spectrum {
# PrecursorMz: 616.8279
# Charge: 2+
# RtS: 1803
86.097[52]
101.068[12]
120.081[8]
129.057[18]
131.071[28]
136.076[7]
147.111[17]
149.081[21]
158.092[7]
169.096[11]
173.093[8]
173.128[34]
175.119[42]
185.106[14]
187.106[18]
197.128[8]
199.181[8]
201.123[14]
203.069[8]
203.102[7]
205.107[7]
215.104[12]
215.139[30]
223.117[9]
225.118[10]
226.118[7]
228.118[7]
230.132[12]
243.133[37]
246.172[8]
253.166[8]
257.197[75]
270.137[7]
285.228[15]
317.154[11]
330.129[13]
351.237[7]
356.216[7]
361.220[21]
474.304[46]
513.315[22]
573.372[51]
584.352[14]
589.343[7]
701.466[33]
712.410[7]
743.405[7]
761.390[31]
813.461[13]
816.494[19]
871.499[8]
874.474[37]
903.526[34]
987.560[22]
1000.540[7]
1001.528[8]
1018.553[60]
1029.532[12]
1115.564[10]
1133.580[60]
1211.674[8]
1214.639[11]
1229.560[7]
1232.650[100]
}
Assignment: VDDSDKVLSVR
Assignment confidence: high, 99%
Competing matches: none close
Modified residues: none | Chemical formula: C51H89N15O20 | Monoisotopic mass: 1231.6408 Da | Residues whose order the peaks leave open: S9-V10
What each peak is:
175.119	y1
361.220	y3
474.304	y4
573.372	y5
701.466	y6
351.237	y6^2+
816.494	y7
903.526	y8
1018.553	y9
1133.580	y10
215.104	b2
330.129	b3
158.092	y1-NH3
1000.540	y9-H2O
1001.528	y9-NH3
1115.564	y10-H2O
187.106	a2
1232.650	precursor
86.097	imm(L/I)
Probably co-isolated: ELIIGDRQTGK (2+), giving y1 147.111, b2 243.133, b3 356.216, y5 589.343, y7 761.390, y8 874.474, y9 987.560

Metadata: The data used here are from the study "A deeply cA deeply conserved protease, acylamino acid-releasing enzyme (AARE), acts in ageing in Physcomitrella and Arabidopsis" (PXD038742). Conditions of this sample: organism: Physcomitrella patens. Peptides were produced with trypsin as the protease. MS used: Q Exactive.